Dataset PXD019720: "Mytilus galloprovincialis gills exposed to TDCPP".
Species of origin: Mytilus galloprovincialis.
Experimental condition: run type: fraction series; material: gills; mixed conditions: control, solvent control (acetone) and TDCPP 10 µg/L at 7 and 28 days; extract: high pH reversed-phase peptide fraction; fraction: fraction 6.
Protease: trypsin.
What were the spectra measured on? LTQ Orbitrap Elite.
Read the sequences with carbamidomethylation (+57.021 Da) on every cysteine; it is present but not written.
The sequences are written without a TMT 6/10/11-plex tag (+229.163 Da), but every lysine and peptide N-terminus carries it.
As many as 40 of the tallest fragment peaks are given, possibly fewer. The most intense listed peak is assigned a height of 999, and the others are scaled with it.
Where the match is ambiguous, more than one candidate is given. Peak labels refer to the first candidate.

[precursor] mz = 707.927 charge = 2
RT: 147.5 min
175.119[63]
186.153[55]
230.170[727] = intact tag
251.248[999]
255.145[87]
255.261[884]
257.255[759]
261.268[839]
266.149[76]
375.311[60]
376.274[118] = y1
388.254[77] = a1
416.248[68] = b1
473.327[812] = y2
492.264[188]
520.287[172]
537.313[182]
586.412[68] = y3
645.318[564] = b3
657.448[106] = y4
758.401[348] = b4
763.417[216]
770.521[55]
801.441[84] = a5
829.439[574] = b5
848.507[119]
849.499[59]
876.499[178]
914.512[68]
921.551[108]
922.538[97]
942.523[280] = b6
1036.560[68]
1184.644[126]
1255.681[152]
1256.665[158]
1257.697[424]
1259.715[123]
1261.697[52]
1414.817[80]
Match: WNDLALPK
Probability: 0.99
Not ruled out: n/a
PTMs: only the fixed ones
Intensity explained: 37%
Bond coverage: 6 of 7
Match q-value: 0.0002
Observed mass: 1413.839 Da
Probable co-eluting peptide: FDLTGIPPAPR (2+, m/z 706.91): 175.12: y1 | 492.26: b2 | 537.31: y5 | 763.42: b5 | 876.50: b6 | 921.55: y9